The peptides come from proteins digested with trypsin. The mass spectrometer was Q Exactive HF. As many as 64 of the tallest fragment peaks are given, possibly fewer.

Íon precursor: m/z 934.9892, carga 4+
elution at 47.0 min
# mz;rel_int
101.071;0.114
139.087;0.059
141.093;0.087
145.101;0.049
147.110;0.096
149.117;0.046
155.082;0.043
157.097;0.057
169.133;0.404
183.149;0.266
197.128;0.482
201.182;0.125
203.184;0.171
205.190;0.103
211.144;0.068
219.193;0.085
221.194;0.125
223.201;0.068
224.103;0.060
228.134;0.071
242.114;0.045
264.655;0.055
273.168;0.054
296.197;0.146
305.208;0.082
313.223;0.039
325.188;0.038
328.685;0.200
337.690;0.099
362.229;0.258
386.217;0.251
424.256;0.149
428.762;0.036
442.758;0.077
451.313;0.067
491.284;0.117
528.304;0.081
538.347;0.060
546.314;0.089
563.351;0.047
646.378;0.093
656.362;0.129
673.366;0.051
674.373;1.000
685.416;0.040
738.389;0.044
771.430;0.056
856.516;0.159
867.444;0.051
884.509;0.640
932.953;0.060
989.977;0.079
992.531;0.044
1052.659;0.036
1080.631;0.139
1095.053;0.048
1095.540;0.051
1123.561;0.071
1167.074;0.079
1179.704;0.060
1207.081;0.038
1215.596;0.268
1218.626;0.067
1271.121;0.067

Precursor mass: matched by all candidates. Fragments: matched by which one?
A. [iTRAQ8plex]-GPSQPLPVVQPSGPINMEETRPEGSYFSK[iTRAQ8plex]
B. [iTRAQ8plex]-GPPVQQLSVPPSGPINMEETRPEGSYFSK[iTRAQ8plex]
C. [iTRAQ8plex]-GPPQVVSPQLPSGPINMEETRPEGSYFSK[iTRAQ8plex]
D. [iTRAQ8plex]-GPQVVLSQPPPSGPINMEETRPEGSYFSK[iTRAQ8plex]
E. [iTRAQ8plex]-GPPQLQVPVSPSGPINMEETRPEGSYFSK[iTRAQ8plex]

Pick A, [iTRAQ8plex]-GPSQPLPVVQPSGPINMEETRPEGSYFSK[iTRAQ8plex]. Counting the matched b and y ions gives 20 for A, 14 for B, 14 for C, 14 for D and 14 for E.

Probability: 0.99
Fragment matches: 101.07 [imm Q], 155.08 [internal GP], 169.13 [internal PV-CO], 183.15 [internal PL-CO], 197.13 [internal PV], 211.14 [internal PL], 224.10 [internal PSG-H2O], 228.13 [internal VQ], 242.11 [internal PSG], 296.20 [internal PVV], 325.19 [internal VQP], 362.23 [b1], 424.26 [internal PVVQ], 451.31 [y1], 528.30 [b3-H2O], 538.35 [y2], 546.31 [b3], 646.38 [a4], 656.36 [b4-H2O], 674.37 [b4], 685.42 [y3], 738.39 [y10 2+], 771.43 [b5], 856.52 [a6], 867.44 [y12 2+], 884.51 [b6], 932.95 [y13 2+], 989.98 [y14 2+], 992.53 [y6], 1080.63 [b8], 1095.05 [y16 2+], 1123.56 [y17 2+], 1167.07 [y18 2+], 1179.70 [b9], 1207.08 [y19-NH3 2+], 1215.60 [y19 2+], 1218.63 [y8], 1271.12 [y20-NH3 2+]